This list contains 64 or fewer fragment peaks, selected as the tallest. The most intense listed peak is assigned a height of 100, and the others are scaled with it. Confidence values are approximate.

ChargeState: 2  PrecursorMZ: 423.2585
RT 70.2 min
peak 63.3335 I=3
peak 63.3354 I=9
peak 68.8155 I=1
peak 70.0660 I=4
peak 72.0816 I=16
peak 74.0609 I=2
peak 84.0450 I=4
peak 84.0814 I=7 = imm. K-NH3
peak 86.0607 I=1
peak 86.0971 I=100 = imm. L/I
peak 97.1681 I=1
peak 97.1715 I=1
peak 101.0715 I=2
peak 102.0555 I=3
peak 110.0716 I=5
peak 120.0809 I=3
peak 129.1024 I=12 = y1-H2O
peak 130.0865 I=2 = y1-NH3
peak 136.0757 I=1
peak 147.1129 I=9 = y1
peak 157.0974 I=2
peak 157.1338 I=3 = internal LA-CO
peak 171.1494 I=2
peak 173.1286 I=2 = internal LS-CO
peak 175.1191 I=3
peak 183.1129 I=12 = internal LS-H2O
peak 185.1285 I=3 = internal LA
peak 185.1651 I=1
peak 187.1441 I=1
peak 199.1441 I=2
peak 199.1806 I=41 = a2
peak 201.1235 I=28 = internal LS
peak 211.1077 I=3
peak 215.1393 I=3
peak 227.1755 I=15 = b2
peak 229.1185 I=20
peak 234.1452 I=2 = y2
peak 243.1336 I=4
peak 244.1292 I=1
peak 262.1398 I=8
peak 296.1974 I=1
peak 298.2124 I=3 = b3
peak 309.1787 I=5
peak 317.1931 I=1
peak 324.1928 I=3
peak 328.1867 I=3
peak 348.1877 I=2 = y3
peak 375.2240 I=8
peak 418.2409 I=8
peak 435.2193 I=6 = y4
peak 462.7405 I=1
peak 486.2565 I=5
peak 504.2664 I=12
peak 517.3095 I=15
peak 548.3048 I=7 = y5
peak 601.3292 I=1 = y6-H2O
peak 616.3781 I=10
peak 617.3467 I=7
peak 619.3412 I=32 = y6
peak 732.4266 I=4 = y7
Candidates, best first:
#1 LLALSNSK [very high, 99%]
Modified residues: none; Calculated mass: 844.5018 Da; Precursor error: +0.7 ppm; Matched intensity: 61%; Backbone bonds with an ion: 7 of 7; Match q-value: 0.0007; Stretches of unproven order: none
Looks chimeric with: DLVVTAAR, charge 2, m/z 422.75; its peaks: y1 175.1191, b2 229.1185, y3 317.1931, b3 328.1867, y4 418.2409, y5 517.3095, y6 616.3781

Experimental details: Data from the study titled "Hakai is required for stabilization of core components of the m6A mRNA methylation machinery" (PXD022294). Organism(s): Drosophila melanogaster. Conditions of this sample: strain: S2R+; material: cells; genotype: control knockdown (lacZ dsRNA). Protein cleavage by trypsin. How were the spectra acquired? On Q Exactive Plus, using HCD.